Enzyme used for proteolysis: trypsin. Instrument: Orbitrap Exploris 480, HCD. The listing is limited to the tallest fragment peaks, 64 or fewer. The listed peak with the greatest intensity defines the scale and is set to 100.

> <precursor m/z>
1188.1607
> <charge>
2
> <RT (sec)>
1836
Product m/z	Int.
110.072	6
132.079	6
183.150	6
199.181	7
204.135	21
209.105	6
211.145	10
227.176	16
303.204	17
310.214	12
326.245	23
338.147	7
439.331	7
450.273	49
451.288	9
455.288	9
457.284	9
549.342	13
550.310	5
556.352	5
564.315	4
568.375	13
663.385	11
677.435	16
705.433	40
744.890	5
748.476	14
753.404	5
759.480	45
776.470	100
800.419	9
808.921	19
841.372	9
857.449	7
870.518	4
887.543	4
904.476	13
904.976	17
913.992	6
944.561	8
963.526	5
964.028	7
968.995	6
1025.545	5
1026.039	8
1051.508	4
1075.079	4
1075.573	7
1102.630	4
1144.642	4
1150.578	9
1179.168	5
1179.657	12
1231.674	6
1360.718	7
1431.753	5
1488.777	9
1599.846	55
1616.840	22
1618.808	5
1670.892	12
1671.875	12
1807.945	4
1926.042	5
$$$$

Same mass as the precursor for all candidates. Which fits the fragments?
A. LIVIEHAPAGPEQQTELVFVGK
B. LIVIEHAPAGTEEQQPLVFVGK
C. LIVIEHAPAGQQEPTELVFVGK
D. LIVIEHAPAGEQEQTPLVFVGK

The peptide is LIVIEHAPAGTEEQQPLVFVGK (B). Matched b and y ions by option: 24 for A, 34 for B, 24 for C and 27 for D.

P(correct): 99%
Peak assignments:
110.072 imm. H
183.150 PL-CO internal
199.181 a(2)
204.135 y(2)
209.105 HA internal
211.145 PL internal
227.176 b(2)
303.204 y(3)
310.214 PLV internal
326.245 b(3)
338.147 EHA internal
439.331 b(4)
450.273 y(4)
455.288 IVIE internal
457.284 PLVF internal
549.342 y(5)
556.352 PLVFV internal
568.375 b(5)
677.435 a(6)
705.433 b(6)
744.890 b(14)^2
748.476 a(7)
759.480 y(7)
776.470 b(7)
800.419 y(15)^2
808.921 b(15)^2
857.449 b(16)^2
870.518 y(8)-NH3
887.543 y(8)
904.476 y(17)^2
904.976 y(17)^2 13C
913.992 b(17)^2
944.561 b(9)
963.526 b(18)^2
964.028 b(18)^2 13C
968.995 y(18)^2
1025.545 y(19)^2
1026.039 y(19)^2 13C
1075.079 y(20)^2
1075.573 y(20)^2 13C
1102.630 b(11)
1144.642 y(10)
1231.674 b(12)
1360.718 b(13)
1431.753 y(13)
1488.777 b(14)
1599.846 y(15)
1616.840 b(15)
1670.892 y(16)
1807.945 y(17)
1926.042 b(18)